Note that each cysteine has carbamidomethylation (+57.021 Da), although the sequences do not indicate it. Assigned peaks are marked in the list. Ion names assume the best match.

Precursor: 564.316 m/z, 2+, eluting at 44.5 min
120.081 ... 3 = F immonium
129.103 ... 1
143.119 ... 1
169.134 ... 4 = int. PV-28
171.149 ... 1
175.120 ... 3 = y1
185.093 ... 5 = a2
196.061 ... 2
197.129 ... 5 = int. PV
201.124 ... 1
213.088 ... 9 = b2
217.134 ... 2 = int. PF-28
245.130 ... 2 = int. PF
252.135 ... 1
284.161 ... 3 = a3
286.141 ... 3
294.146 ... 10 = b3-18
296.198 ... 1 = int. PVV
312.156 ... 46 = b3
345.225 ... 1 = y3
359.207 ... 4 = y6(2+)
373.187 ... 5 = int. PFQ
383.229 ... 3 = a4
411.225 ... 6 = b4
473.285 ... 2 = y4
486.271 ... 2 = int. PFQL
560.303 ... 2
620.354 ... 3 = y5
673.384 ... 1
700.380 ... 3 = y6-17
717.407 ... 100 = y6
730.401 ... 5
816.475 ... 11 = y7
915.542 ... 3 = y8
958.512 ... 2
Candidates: {"DPVVPFQLGR": "99%"}
Backbone bonds with an ion: 7 of 9; From protein: Lysophosphatidylserine lipase ABHD12 (ABHD12, Q8N2K0); Protein positions: 333-342

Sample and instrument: Taxon: Homo sapiens. Precursor fragmentation: HCD.